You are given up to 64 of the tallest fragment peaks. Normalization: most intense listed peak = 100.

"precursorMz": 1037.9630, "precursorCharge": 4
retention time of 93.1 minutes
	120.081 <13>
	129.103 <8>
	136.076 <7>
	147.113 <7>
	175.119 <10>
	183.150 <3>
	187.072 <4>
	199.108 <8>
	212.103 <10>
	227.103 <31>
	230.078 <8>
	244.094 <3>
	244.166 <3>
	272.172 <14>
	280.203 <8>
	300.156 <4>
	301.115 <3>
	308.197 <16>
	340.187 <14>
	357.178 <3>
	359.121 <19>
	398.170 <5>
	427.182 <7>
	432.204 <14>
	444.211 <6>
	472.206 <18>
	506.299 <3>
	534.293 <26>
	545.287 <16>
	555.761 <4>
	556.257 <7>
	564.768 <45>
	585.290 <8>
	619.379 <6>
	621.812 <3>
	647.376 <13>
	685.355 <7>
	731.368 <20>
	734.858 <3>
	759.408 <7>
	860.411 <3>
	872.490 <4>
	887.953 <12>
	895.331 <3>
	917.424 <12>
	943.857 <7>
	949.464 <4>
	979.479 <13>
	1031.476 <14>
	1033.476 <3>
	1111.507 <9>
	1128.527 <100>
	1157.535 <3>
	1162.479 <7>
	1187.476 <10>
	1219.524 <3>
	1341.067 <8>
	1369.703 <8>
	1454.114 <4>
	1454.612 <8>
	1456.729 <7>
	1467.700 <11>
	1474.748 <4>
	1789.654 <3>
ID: GGELLC[Carbamidomethyl]C[Carbamidomethyl]DTC[Carbamidomethyl]PSSYHIHC[Carbamidomethyl]LNPPLPEIPNGEWLC[Carbamidomethyl]PR [probable, 90%]
PTMs: carbamidomethylation on C6, carbamidomethylation on C7, carbamidomethylation on C10, carbamidomethylation on C18 and carbamidomethylation on C33 | Monoisotopic mass: 4147.8471 Da | Precursor mass error: -5.8 ppm | Matched intensity: 65% | Bond coverage: 13 of 34 | Protein: Chromodomain-helicase-DNA-binding protein 4 (CHD4, Q14839) | Location: 458-492 | Residues whose order the peaks leave open: G1-E3, L5-N20, P21-L23, P24-I26
Interpreted peaks:
	120.081 <13> [unknown]
	129.103 <8> [unknown]
	136.076 <7> [Imm-Y]
	147.113 <7> [unknown]
	175.119 <10> [y1]
	183.150 <3> [unknown]
	187.072 <4> [internal GE]
	199.108 <8> [internal PE-CO]
	212.103 <10> [internal NP]
	227.103 <31> [internal PE]
	230.078 <8> [unknown]
	244.094 <3> [b3]
	244.166 <3> [unknown]
	272.172 <14> [y2]
	280.203 <8> [unknown]
	300.156 <4> [internal GEL]
	301.115 <3> [internal NGE]
	308.197 <16> [internal PPL]
	340.187 <14> [internal LPE]
	357.178 <3> [b4]
	359.121 <19> [unknown]
	398.170 <5> [internal PNGE]
	427.182 <7> [unknown]
	432.204 <14> [y3]
	444.211 <6> [unknown]
	472.206 <18> [unknown]
	506.299 <3> [unknown]
	534.293 <26> [internal PPLPE]
	545.287 <16> [y4]
	555.761 <4> [y9-H2O(2+)]
	556.257 <7> [y9-NH3(2+)]
	564.768 <45> [y9(2+)]
	585.290 <8> [unknown]
	619.379 <6> [unknown]
	621.812 <3> [unknown]
	647.376 <13> [internal PPLPEI]
	685.355 <7> [unknown]
	731.368 <20> [y5]
	734.858 <3> [unknown]
	759.408 <7> [unknown]
	860.411 <3> [y6]
	872.490 <4> [unknown]
	887.953 <12> [y15(2+)]
	895.331 <3> [unknown]
	917.424 <12> [y7]
	943.857 <7> [unknown]
	949.464 <4> [unknown]
	979.479 <13> [unknown]
	1031.476 <14> [y8]
	1033.476 <3> [prec-H2O(4+)]
	1111.507 <9> [y9-NH3]
	1128.527 <100> [y9]
	1157.535 <3> [unknown]
	1162.479 <7> [unknown]
	1187.476 <10> [unknown]
	1219.524 <3> [unknown]
	1341.067 <8> [unknown]
	1369.703 <8> [unknown]
	1454.114 <4> [unknown]
	1454.612 <8> [unknown]
	1456.729 <7> [unknown]
	1467.700 <11> [y12]
	1474.748 <4> [unknown]
	1789.654 <3> [unknown]

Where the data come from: Sample origin: Homo sapiens. The sample: material: kidney tissue; method: LC-MS/MS, Q Exactive HF. Ions fragmented via HCD.